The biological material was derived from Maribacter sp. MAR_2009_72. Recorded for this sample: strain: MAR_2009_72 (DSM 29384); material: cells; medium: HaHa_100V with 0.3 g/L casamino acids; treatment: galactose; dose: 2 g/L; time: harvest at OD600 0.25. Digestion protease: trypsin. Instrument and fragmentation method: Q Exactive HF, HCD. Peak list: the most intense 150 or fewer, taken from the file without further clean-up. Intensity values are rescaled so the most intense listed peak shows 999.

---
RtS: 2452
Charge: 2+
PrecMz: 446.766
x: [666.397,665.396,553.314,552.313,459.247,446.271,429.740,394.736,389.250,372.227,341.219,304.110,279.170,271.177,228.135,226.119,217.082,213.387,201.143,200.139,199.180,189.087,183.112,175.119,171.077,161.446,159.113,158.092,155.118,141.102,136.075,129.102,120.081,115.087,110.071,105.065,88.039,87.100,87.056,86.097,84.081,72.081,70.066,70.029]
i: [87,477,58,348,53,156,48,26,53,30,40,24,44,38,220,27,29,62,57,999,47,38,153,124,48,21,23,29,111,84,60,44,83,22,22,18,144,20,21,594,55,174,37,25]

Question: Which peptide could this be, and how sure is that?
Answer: {"NIIYTLR": 0.90}

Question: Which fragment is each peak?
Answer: imm L/I = 86.097, a1 = 87.056, imm L/I M+1 = 87.100, imm Y = 136.075, y1-NH3 = 158.092, y1 = 175.119, a2 = 200.139, a2 M+1 = 201.143, b2 = 228.135, y2-NH3 = 271.177, b3 = 341.219, y3-NH3 = 372.227, y3 = 389.250, y4 = 552.313, y4 M+1 = 553.314, y5 = 665.396, y5 M+1 = 666.397

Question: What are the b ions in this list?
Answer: b2 and b3.

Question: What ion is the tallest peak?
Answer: What appears at m/z 200.139 is a2, namely the first 2 residues (NI), charge 1+, minus CO.